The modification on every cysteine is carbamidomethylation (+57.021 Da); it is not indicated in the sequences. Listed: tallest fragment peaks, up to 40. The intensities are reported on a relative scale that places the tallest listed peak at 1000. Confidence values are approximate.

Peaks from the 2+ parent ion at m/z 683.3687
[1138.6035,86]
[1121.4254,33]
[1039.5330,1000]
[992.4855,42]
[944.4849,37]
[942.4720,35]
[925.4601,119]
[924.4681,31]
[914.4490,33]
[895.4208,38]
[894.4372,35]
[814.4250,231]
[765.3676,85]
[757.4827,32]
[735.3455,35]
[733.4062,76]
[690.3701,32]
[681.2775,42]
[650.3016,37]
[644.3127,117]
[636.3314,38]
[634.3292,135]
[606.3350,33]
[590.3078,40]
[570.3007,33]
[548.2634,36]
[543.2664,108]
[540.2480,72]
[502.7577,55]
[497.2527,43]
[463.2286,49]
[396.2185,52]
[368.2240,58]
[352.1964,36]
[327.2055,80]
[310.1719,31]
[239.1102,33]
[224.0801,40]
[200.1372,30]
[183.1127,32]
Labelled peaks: 200.1372 (a2), 310.1719 (b3-NH3), 327.2055 (b3), 352.1964 (internal LTH), 463.2286 (y8-NH3^2+), 543.2664 (y4), 634.3292 (internal PQGLTH), 644.3127 (y5), 814.4250 (y7), 924.4681 (y8-H2O), 925.4601 (y8-NH3), 942.4720 (y8), 1039.5330 (y9), 1138.6035 (y10)
First choice: NIVPQGLTHMQK (very strong)
Modifications: none; Formula: C59H100N18O17S; Calculated monoisotopic mass: 1364.7235 Da; Precursor error: -0.4 ppm; Matched intensity: 65%; Cleavages seen: 6 of 11; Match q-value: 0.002; From protein: Anthrax toxin receptor-like (Antxrl, Q8BVM2); Residues: 143-154; Order taken from the database: N1-I2, G6-L7, H9-K12

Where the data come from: Organism(s): Mus musculus. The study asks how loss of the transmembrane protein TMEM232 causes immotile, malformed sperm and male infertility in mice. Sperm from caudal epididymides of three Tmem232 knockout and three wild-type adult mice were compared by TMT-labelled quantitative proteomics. enzyme=trypsin. Source instrument: timsTOF Pro. Note that fragments of known charge are reported as if singly charged.